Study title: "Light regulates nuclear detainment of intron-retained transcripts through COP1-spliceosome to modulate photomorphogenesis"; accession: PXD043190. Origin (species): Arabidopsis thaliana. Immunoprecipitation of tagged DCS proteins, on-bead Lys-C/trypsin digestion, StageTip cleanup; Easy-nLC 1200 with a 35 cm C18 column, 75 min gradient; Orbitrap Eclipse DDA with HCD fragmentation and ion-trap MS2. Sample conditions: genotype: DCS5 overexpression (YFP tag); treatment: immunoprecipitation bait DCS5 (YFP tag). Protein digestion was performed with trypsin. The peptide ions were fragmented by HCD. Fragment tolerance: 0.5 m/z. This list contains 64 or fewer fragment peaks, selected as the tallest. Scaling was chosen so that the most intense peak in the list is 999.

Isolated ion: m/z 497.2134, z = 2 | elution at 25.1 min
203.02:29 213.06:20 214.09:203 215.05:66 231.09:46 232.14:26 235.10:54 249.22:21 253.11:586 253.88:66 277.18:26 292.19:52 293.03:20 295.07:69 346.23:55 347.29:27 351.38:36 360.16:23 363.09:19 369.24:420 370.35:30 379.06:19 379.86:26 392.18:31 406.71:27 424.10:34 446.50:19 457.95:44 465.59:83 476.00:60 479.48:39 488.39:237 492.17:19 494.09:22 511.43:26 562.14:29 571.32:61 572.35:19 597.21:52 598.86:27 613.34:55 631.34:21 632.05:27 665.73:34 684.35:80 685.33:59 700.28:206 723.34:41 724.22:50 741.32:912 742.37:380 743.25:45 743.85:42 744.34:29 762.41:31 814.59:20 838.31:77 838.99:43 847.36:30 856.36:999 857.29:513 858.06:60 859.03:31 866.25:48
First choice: HDGSSFMGR
Est. probability: 99%
Monoisotopic mass: 992.4134 Da | Precursor error: -1.2 ppm | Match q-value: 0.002 | Measured neutral mass: 992.412 Da | Termini: one end was not made by the enzyme
Fragment matches: y8 = 856.36 | y7 = 741.32 | b2 = 253.11 | y8 isotope = 857.29 | y7 isotope = 742.37 | p-H2O++ = 488.39 | y2-H2O = 214.09 | y6 = 684.35 | y8-H2O = 838.31 | b2-H2O = 235.10 | b3-H2O = 292.19 | y5 = 597.21 | y7-H2O = 723.34 | b7 = 762.41 | y2 = 232.14 | b6 = 631.34 | y3 = 363.09 | b4-H2O = 379.06